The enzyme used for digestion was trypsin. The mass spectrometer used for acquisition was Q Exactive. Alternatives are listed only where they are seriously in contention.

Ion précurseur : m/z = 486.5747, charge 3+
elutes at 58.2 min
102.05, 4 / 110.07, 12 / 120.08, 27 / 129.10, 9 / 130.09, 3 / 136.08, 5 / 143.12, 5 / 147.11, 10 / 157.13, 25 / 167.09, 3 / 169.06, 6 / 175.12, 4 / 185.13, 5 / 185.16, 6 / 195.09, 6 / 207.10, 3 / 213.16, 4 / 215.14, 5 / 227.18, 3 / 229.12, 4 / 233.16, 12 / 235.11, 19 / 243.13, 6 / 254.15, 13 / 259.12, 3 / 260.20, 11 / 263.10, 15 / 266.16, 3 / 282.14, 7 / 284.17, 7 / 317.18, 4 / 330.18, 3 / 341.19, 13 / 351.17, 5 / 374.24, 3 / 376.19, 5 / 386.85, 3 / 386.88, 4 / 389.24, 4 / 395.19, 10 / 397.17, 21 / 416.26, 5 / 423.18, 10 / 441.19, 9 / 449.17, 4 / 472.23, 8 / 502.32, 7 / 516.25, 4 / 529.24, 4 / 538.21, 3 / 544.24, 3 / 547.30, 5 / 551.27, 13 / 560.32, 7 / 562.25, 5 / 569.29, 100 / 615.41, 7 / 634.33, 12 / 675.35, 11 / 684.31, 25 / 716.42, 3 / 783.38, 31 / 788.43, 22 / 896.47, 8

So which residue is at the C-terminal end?
K = lysine.

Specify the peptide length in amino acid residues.
Residue count: 13.

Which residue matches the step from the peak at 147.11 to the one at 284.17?
Observed difference: 137.06. Matching residue: histidine (H). Residue mass: 137.06.

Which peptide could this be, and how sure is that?
EGIDFIVDPMGHK
Match confidence: very strong, 99%

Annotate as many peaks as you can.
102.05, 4 [a1] / 110.07, 12 [imm. H] / 120.08, 27 [imm. F] / 129.10, 9 [y1-H2O] / 130.09, 3 [y1-NH3] / 136.08, 5 [unknown] / 143.12, 5 [unknown] / 147.11, 10 [y1] / 157.13, 25 [unknown] / 167.09, 3 [GH-CO internal] / 169.06, 6 [b2-H2O] / 175.12, 4 [unknown] / 185.13, 5 [unknown] / 185.16, 6 [IV-CO internal] / 195.09, 6 [GH internal] / 207.10, 3 [unknown] / 213.16, 4 [IV internal] / 215.14, 5 [unknown] / 227.18, 3 [unknown] / 229.12, 4 [ID internal] / 233.16, 12 [unknown] / 235.11, 19 [DF-CO internal] / 243.13, 6 [unknown] / 254.15, 13 [unknown] / 259.12, 3 [unknown] / 260.20, 11 [unknown] / 263.10, 15 [DF internal] / 266.16, 3 [y2-H2O] / 282.14, 7 [b3-H2O] / 284.17, 7 [y2] / 317.18, 4 [unknown] / 330.18, 3 [unknown] / 341.19, 13 [y3] / 351.17, 5 [unknown] / 374.24, 3 [unknown] / 376.19, 5 [IDF internal] / 386.85, 3 [unknown] / 386.88, 4 [unknown] / 389.24, 4 [unknown] / 395.19, 10 [unknown] / 397.17, 21 [b4-H2O] / 416.26, 5 [unknown] / 423.18, 10 [PMGH internal] / 441.19, 9 [unknown] / 449.17, 4 [unknown] / 472.23, 8 [y4] / 502.32, 7 [unknown] / 516.25, 4 [unknown] / 529.24, 4 [unknown] / 538.21, 3 [unknown] / 544.24, 3 [b5-H2O] / 547.30, 5 [unknown] / 551.27, 13 [unknown] / 560.32, 7 [unknown] / 562.25, 5 [b5] / 569.29, 100 [y5] / 615.41, 7 [unknown] / 634.33, 12 [unknown] / 675.35, 11 [unknown] / 684.31, 25 [y6] / 716.42, 3 [unknown] / 783.38, 31 [y7] / 788.43, 22 [unknown] / 896.47, 8 [y8]
Probably co-isolated: AILDWNLK, charge 2, m/z 486.78; its peaks: b2 (185.13) | y2 (260.20) | y3 (374.24) | y4 (560.32) | y5 (675.35) | y6 (788.43)